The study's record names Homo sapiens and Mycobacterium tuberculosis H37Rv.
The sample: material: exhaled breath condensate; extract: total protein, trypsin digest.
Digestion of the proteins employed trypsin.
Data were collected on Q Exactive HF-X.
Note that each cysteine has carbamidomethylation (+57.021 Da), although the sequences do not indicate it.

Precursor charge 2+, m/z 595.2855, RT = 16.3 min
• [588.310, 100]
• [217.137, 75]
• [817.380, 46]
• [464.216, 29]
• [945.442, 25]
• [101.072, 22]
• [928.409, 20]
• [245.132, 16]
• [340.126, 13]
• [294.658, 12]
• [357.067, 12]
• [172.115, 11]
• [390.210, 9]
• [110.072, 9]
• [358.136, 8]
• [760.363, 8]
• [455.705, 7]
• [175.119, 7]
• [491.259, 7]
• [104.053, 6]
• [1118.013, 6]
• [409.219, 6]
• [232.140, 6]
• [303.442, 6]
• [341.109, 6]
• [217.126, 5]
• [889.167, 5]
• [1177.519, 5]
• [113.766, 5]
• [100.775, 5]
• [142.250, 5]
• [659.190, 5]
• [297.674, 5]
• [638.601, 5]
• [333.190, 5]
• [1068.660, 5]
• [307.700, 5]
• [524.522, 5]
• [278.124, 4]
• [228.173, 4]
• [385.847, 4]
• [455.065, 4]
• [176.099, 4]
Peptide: MIQGGDPTGTGR
Probability correct: 99%
Chemical formula: C47H80N16O18S; Share of listed intensity explained: 72%; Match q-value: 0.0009; Measured neutral mass: 1188.556 Da; Stretches of unproven order: M1-I2, G5-D6
Fragment ions: immonium Q (101.07), immonium M (104.05), y1 (175.12), a2 (217.14), y2 (232.14), b2 (245.13), y6(2+) (294.66), y3 (333.19), int QGGD (358.14), y4 (390.21), y10-H2O(2+) (464.22), y5 (491.26), y6 (588.31), y8 (760.36), y9 (817.38), y10-NH3 (928.41), y10 (945.44)